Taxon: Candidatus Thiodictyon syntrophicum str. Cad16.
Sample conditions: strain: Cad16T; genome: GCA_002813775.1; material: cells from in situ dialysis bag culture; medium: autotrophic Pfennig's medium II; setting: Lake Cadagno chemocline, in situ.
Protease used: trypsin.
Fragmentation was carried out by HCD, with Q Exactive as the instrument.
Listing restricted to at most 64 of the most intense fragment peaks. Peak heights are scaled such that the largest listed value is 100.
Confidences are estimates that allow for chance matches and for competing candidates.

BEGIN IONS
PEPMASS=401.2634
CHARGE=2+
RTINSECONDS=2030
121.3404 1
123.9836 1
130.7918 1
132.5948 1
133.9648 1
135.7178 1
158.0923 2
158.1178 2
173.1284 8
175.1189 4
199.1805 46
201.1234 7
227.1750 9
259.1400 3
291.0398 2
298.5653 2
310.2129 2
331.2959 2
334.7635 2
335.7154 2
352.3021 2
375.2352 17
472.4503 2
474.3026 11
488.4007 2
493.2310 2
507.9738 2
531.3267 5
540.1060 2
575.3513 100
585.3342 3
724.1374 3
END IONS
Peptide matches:
#1 LITVVTR: confident
Mods: none; Calculated monoisotopic mass: 800.5120 Da; Mass error: +0.3 ppm; Matched intensity: 84%; Bonds covered: 4 of 6; Protein's organism: Candidatus Thiodictyon
Fragment annotation: 175.1189 is y1, 375.2352 is y3, 474.3026 is y4, 575.3513 is y5, 227.1750 is b2, 158.0923 is y1-NH3, 259.1400 is y2-NH3, 335.7154 is y6-H2O++, 310.2129 is b3-H2O, 199.1805 is a2, 173.1284 is int TV-CO, 201.1234 is int TV